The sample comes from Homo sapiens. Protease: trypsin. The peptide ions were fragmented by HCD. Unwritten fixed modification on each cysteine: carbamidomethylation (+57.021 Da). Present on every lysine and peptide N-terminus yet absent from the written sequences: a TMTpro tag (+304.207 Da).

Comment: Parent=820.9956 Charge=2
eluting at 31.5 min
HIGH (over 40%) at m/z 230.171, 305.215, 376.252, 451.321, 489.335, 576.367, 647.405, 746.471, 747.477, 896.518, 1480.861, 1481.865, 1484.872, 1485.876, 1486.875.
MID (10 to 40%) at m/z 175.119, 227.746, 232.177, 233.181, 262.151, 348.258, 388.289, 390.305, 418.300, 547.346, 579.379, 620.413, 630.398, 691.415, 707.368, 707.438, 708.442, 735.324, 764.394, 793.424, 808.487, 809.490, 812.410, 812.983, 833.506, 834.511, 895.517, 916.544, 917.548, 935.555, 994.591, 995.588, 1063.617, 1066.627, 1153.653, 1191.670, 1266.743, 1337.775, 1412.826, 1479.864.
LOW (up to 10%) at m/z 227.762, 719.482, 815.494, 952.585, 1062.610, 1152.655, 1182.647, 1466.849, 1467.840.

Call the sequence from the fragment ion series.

The precursor appears at m/z 820.9956 with charge 2+; its neutral mass is 1639.977 Da.

y ions read from the C-terminal end; the starting point is water plus a proton (19.018):
y1 451.321: +432.303 = K(+304.21)
y2 579.379: +128.058 = Q
y3 707.438: +128.059 = Q
y4 808.487: +101.049 = T
y5 895.517: +87.030 = S
y6 994.591: +99.074 = V
y8 1152.655: +158.064 = maybe A + S, or G + T; order not shown
Last y -> MH+ (whole peptide): 488.33 = maybe A + L/I, after taking off the terminal +304.21; order not shown

Stepping through the b ions from the N-terminus, beginning from a proton (1.007):
b1 376.252: +375.245 = A with the terminal +304.21
b2 489.335: +113.083 = L/I
b3 576.367: +87.032 = S
b4 647.405: +71.038 = A
b5 746.471: +99.066 = V
b6 833.506: +87.035 = S
b8 1062.610: +229.104 = maybe Q + T; order not shown
From the last b ion to the whole peptide (MH+ - H2O): 560.36 = maybe K(+304.21) + Q; order not shown

For the matched peptide, ALSAVSTQQK, the calculated mass is 1639.975 Da. Caveat: nothing in these steps tells L from I.

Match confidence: 99%
Peak identities:
m/z 376.25: b1
m/z 451.32: y1
m/z 647.41: b4
m/z 305.22: tag ion
m/z 489.34: b2
m/z 576.37: b3
m/z 746.47: b5
m/z 895.52: y5
m/z 579.38: y2
m/z 348.26: a1
m/z 833.51: b6
m/z 808.49: y4
m/z 994.59: y6
m/z 917.55: b7-18 iso1
m/z 916.54: b7-18
m/z 707.44: y3
m/z 1152.66: y8
m/z 1062.61: b8
m/z 815.49: b6-18